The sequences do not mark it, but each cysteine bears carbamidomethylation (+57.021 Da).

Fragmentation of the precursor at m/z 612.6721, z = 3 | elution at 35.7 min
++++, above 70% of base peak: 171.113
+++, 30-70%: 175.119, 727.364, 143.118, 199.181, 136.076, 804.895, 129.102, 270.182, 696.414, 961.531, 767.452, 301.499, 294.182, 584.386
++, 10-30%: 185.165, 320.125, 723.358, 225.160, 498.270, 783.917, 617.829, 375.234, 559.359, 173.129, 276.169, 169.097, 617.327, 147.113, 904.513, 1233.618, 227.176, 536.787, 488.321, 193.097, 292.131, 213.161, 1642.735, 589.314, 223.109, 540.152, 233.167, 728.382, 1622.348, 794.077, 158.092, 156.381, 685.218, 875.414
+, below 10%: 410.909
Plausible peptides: {"VAVIGYGSQGHAHALSLR": "90%"}
Formula: C81H130N26O23; Precursor mass error: +7.8 ppm; Bond coverage: 12 of 17; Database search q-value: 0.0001; Residues the ladder does not order: V1-A2, G5-Y6, G7-Q9, S16-L17
Peak assignments: 136.076 (immonium Y), 143.118 (a2), 158.092 (y1-NH3), 171.113 (b2), 175.119 (y1), 185.165 (internal-VI-CO), 213.161 (internal-VI), 270.182 (b3), 375.234 (y3), 488.321 (y4), 536.787 (y10-NH3²⁺), 559.359 (y5), 617.327 (y12²⁺), 617.829 (y12²⁺+i), 696.414 (y6), 727.364 (y14²⁺), 767.452 (y7), 783.917 (y15²⁺), 904.513 (y8), 961.531 (y9)

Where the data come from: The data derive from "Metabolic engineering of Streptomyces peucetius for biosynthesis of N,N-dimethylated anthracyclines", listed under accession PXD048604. The sample under study is from Streptomyces peucetius subsp. caesius. The peptides result from digestion with trypsin. The instrument in this experiment was Q Exactive HF; ions were fragmented by HCD.